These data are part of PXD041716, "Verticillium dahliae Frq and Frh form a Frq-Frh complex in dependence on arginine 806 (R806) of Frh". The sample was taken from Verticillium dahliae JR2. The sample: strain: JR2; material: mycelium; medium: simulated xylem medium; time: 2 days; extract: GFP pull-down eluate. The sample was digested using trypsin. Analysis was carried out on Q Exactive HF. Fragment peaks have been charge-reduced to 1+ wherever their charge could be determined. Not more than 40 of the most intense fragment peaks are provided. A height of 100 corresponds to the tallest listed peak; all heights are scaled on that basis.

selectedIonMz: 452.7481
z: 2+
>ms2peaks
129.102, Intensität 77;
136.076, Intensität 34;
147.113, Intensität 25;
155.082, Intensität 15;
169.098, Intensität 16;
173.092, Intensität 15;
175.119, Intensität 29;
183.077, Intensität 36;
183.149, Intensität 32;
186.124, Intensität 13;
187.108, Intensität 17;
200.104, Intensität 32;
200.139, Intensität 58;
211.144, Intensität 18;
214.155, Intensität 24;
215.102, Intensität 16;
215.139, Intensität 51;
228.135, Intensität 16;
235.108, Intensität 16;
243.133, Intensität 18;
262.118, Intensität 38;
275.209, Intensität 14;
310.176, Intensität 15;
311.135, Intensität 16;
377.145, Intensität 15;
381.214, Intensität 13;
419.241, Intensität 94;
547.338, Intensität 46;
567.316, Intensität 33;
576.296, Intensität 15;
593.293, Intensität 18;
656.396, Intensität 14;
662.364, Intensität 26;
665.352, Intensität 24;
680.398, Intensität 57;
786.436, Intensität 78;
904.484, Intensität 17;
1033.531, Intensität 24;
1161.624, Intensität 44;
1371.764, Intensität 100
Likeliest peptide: ELDKPFR - strong
Mods: none
Calculated mass: 903.4814 Da
Precursor mass error: +0.3 ppm
Intensity explained: 22%
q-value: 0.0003
Neutral mass: 903.482 Da
Specificity: one end was not made by the enzyme
Residues whose order the peaks leave open: E1-L2, P5-F6
What each peak is: y1 (175.119), y3 (419.241), y4 (547.338), y5 (662.364), b2 (243.133), a2 (215.139), precursor (904.484)